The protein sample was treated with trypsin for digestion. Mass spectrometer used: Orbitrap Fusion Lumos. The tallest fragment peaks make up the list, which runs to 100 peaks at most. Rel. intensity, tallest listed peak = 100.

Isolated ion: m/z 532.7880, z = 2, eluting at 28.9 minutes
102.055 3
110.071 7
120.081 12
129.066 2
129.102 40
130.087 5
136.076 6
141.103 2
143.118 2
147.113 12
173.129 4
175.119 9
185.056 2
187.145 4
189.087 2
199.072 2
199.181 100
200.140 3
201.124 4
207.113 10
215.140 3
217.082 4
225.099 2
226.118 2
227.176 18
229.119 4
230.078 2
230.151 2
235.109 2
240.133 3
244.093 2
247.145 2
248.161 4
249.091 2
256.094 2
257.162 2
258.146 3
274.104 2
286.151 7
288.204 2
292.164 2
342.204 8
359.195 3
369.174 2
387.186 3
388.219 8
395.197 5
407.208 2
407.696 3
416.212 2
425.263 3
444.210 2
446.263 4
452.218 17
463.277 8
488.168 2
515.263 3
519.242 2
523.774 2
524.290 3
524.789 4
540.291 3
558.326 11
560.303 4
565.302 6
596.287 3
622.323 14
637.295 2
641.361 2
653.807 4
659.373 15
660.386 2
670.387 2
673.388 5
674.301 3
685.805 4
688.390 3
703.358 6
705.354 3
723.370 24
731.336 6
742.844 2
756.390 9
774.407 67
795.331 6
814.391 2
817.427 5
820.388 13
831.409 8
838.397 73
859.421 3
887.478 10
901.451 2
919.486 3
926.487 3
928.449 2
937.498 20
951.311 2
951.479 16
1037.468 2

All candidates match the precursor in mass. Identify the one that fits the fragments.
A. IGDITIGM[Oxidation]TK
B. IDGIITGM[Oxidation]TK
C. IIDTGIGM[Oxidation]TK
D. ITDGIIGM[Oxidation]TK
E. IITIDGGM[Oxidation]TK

Choose C, IIDTGIGM[Oxidation]TK.

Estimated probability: 99%
Peak assignments: 147.113 [y1] | 248.161 [y2] | 395.197 [y3] | 452.218 [y4] | 565.302 [y5] | 622.323 [y6] | 723.370 [y7] | 838.397 [y8] | 951.479 [y9] | 227.176 [b2] | 342.204 [b3] | 670.387 [b7] | 129.102 [y1-H2O] | 130.087 [y1-NH3] | 230.151 [y2-H2O] | 388.219 [y4-CH4SO] | 558.326 [y6-CH4SO] | 659.373 [y7-CH4SO] | 705.354 [y7-H2O] | 820.388 [y8-H2O] | 199.181 [a2] | 189.087 [internal-DT-CO] | 199.072 [internal-DT-H2O] | 201.124 [internal-ID-CO] | 217.082 [internal-DT] | 229.119 [internal-ID] | 249.091 [internal-M[Oxidation]T] | 256.094 [internal-DTG-H2O] | 274.104 [internal-DTG] | 387.186 [internal-IDTG]